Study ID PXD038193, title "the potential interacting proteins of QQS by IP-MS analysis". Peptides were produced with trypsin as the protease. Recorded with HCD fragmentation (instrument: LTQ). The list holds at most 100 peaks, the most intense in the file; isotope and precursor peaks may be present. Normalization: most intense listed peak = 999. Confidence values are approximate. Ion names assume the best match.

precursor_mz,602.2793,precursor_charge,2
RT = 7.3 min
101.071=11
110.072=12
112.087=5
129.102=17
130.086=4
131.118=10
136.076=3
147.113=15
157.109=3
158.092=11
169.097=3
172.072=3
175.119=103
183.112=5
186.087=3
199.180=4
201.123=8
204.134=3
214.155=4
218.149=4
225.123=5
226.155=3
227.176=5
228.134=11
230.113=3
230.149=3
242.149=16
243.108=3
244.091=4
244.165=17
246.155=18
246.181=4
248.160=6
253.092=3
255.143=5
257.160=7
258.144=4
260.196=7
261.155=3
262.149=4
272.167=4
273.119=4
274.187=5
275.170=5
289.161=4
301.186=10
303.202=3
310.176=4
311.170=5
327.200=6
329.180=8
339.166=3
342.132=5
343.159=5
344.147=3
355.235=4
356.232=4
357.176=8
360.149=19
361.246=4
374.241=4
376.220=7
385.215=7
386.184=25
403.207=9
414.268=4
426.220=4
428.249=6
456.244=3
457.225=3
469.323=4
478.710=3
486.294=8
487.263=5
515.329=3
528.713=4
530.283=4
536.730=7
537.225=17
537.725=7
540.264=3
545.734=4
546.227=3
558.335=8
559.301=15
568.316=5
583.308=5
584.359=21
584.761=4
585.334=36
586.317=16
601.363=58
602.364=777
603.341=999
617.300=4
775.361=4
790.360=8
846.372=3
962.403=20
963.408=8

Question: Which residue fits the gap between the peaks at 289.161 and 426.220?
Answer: Measured gap 137.059 versus residue mass 137.059: a match to histidine (H).

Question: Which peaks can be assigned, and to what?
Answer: 175.119 is y1 | 962.403 is y8 | 537.225 is y9-NH3(2+) | 242.149 is b2 | 110.072 is immonium H | 158.092 is y1-NH3 | 101.071 is immonium Q | 963.408 is y8 iso1 | 790.360 is y6 | 537.725 is y9-NH3(2+) iso1 | 536.730 is y9-H2O(2+) | 225.123 is b2-NH3 | 112.087 is immonium R-NH3 | 214.155 is a2 | 545.734 is y9(2+) | 426.220 is y3 | 289.161 is y2 | 157.109 is y1-H2O | 136.076 is immonium Y | 540.264 is y4

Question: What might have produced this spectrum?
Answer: IQGDSYNHNR (98%)

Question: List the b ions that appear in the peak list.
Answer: b2.

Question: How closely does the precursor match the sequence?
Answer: With a calculated m/z of 602.2787, the error comes to +1.0 ppm.

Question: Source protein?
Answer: Small ribosomal subunit protein uS2m (RPS2, Q9GCB9), residues 87 to 96.

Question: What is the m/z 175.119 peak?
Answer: mz=175.119; ion=y1; description=the last residue (R), charge 1+